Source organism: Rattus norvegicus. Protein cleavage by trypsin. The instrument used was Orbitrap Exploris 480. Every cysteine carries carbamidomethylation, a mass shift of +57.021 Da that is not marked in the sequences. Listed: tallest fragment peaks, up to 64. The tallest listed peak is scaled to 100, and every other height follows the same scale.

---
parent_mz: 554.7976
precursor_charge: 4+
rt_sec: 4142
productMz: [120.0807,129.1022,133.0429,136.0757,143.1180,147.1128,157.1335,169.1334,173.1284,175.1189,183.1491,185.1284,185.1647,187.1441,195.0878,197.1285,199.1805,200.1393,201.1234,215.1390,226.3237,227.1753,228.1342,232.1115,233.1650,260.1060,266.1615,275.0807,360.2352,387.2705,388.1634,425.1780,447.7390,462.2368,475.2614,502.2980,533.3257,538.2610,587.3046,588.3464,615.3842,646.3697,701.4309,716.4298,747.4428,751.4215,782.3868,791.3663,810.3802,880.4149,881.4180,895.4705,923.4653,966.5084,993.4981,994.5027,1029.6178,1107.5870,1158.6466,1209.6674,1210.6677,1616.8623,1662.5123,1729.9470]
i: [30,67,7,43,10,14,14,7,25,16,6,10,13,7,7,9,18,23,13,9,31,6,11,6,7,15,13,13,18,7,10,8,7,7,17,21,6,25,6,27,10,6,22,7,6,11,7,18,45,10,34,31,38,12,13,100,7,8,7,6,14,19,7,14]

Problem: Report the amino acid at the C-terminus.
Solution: That is lysine (K).

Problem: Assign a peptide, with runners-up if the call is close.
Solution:
1. VCNLIDSGAKEGASILLDGRK | confident, 99%

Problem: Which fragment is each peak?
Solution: y1-H2O (129.10) | Imm-C(cam) (133.04) | y1 (147.11) | a2 (232.11) | b2 (260.11) | y3 (360.24) | y4 (475.26) | y5 (588.35) | y6 (701.43) | y15++ (751.42) | y11 (1158.65) | y16 (1616.86) | y17 (1729.95)

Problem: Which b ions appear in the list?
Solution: b2.